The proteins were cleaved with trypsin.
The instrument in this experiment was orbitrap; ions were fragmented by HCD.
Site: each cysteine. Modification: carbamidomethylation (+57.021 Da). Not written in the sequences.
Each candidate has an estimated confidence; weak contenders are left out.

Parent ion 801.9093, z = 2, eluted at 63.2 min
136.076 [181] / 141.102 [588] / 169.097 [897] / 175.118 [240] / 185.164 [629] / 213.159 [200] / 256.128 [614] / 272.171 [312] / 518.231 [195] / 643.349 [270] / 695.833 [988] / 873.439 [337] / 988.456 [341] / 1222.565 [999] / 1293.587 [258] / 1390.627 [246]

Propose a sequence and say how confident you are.
VLPASFDTQ[Deamidated]GAGSVPR (prob. 95%)

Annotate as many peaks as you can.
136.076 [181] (n/a) / 141.102 [588] (int(PA-CO)) / 169.097 [897] (int(PA)) / 175.118 [240] (y1) / 185.164 [629] (a2) / 213.159 [200] (b2) / 256.128 [614] (int(PAS)) / 272.171 [312] (y2) / 518.231 [195] (n/a) / 643.349 [270] (y7) / 695.833 [988] (y14++) / 873.439 [337] (y9) / 988.456 [341] (y10) / 1222.565 [999] (y12) / 1293.587 [258] (n/a) / 1390.627 [246] (n/a)

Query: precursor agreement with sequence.
The error is -0.6 ppm, given a calculated m/z of 801.9097.